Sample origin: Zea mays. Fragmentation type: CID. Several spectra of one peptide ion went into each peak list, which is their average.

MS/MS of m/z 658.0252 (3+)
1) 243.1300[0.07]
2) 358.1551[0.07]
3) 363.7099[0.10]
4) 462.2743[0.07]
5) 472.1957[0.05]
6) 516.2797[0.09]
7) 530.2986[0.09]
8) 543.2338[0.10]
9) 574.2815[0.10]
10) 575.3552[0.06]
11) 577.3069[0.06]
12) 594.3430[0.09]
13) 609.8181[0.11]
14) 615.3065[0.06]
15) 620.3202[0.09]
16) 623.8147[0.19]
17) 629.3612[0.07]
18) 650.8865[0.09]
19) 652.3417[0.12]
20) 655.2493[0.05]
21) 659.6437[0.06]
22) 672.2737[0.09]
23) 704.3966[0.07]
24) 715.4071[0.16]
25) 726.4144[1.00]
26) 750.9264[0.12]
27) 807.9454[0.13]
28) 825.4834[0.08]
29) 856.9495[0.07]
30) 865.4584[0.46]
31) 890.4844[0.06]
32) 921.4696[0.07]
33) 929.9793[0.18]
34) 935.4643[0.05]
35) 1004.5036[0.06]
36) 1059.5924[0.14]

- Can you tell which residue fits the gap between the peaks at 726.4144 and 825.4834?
  They sit 99.0690 apart, and that matches valine (V) (residue mass 99.0684).

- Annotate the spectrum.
  * 516.2797 = y4
* 629.3612 = y5
* 726.4144 = y6
* 363.7099 = y6++
* 825.4834 = y7
* 1059.5924 = y9
* 530.2986 = y9++
* 594.3430 = y10++
* 650.8865 = y11++
* 715.4071 = y12++
* 750.9264 = y13++
* 807.9454 = y14++
* 865.4584 = y15++
* 577.3069 = y15+++
* 929.9793 = y16++
* 620.3202 = y16+++
* 243.1300 = b2
* 358.1551 = b3
* 472.1957 = b4
* 543.2338 = b5
* 672.2737 = b6
* 574.2815 = b10++
* 623.8147 = b11++
* 856.9495 = y15-NH3++
* 921.4696 = y16-NH3++
* 655.2493 = b6-NH3
* 615.3065 = b11-NH3++
* 652.3417 = precursor-NH3+++
* 462.2743 = internal KPHV

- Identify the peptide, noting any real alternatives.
  LEDNAEIKPHVPLLNNR [99%]